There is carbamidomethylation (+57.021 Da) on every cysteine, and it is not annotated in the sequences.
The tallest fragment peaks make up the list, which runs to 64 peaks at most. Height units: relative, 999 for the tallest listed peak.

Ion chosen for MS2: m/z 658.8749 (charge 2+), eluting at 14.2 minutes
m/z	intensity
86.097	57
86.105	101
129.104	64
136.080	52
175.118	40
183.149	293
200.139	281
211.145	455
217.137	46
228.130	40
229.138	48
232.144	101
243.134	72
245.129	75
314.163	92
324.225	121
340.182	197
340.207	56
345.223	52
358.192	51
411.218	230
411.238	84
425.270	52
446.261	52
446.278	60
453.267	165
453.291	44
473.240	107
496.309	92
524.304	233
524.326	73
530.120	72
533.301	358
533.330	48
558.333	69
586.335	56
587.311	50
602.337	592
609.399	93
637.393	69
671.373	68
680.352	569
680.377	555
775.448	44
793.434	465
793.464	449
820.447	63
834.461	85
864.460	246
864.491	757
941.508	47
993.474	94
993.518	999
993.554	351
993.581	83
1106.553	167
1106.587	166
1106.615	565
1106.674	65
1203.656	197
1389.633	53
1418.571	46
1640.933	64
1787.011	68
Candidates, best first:
* LPLEALFSTLGR: almost certain
PTMs: none | Backbone bonds with an ion: 11 of 11 | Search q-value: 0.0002 | Precursor neutral mass: 1315.735 Da | Order not shown by the fragments: none
Ions assigned: 993.52 -> y9 | 864.49 -> y8 | 602.34 -> y11 2+ | 1106.62 -> y10 | 680.38 -> y6 | 211.15 -> b2 | 793.46 -> y7 | 533.30 -> y5 | 183.15 -> a2 | 524.30 -> b5 | 411.22 -> PLEA internal | 1203.66 -> y11 | 453.27 -> b4 | 324.23 -> b3 | 232.14 -> y2 | 496.31 -> a5 | 243.13 -> LE internal | 637.39 -> b6 | 671.37 -> PLEALF internal | 446.28 -> y4 | 86.10 -> immonium L/I | 345.22 -> y3 | 775.45 -> y7-H2O | 175.12 -> y1

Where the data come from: Recorded for this sample: organism: Helicobacter pylori. Protease used: trypsin.